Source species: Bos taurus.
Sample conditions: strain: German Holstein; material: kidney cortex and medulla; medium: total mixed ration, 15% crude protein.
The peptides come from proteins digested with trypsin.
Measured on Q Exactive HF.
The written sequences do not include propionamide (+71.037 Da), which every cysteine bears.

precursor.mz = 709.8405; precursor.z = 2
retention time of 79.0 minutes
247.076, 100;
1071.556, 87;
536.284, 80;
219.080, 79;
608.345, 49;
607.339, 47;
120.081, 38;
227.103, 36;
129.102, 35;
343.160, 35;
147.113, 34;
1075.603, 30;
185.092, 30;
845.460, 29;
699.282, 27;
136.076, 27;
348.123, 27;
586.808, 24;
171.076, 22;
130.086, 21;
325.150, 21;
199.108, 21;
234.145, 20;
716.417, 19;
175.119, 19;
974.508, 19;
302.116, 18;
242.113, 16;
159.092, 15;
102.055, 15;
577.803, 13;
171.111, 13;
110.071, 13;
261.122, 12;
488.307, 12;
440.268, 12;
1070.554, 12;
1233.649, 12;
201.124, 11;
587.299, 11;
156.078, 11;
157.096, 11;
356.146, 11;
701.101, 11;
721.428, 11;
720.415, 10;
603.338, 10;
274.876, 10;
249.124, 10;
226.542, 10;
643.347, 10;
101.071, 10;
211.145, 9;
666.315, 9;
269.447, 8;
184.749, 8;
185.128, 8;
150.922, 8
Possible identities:
1. DMTPEQ(deam)LDDILK (almost certain)
Mods: deamidation on Q6
Theoretical neutral mass: 1417.6647 Da
Precursor mass error: +1.3 ppm
Matched intensity: 53%
Taxon: Bos taurus
Residues whose order the peaks leave open: D1-M2, D9-L11
Ion assignments:
247.076,b2
1071.556,y9
536.284,y9++
219.080,a2
227.103,PE internal
129.102,y1-H2O
147.113,y1
845.460,y7
699.282,PEQ(deam)LDD internal
348.123,b3
586.808,y10++
130.086,y1-NH3
199.108,TP internal
716.417,y6
974.508,y8
102.055,imm E
577.803,y10-H2O++
171.111,TP-CO internal
488.307,y4
356.146,PEQ(deam) internal
603.338,y5